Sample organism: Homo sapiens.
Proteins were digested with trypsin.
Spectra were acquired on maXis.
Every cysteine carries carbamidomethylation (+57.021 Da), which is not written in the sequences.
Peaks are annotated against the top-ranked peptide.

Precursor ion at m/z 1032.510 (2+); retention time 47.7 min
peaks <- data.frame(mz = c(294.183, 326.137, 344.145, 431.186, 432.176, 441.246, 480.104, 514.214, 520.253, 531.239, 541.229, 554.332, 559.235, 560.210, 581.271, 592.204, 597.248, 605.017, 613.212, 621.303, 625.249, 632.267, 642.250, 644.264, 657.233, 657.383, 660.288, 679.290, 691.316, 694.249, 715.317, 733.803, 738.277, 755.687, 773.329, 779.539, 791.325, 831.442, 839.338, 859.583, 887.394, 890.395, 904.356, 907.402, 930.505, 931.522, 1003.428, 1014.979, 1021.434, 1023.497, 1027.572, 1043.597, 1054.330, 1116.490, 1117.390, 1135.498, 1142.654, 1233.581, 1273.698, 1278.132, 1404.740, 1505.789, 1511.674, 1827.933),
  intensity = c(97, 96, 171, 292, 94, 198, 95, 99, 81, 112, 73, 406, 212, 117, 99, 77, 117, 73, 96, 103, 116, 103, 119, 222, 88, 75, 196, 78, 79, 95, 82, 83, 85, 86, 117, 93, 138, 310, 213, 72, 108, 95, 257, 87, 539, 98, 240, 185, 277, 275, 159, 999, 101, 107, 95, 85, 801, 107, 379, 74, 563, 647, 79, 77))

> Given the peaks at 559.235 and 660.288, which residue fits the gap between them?
The residue matching the gap of 101.053 is threonine (T), residue mass 101.048.

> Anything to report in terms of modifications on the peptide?
No modification to report.

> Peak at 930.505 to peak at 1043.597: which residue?
A difference of 113.092 is observed; it matches leucine or isoleucine (L/I), residue mass 113.084.

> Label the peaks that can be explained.
294.18 y2, 326.14 b3-H2O, 344.15 b3, 441.25 y3, 531.24 a5, 541.23 b5-H2O, 554.33 y4, 559.24 b5, 660.29 b6, 791.33 b7, 831.44 y6, 904.36 b8-H2O, 930.51 y7, 1003.43 b9-H2O, 1021.43 b9, 1023.50 precursor-H2O²⁺, 1043.60 y8, 1116.49 b10-H2O, 1142.65 y9, 1233.58 b11, 1273.70 y10, 1404.74 y11, 1505.79 y12

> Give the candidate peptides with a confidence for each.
{"DLDSQTMMVLVNYIFFK": "99%"}

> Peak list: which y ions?
y2, y3, y4, y6, y7, y8, y9, y10, y11 and y12.

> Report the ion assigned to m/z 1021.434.
m/z 1021.434 is b9: the first 9 residues (DLDSQTMMV), charge 1+.

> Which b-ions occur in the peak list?
b3, b5, b6, b7, b9 and b11.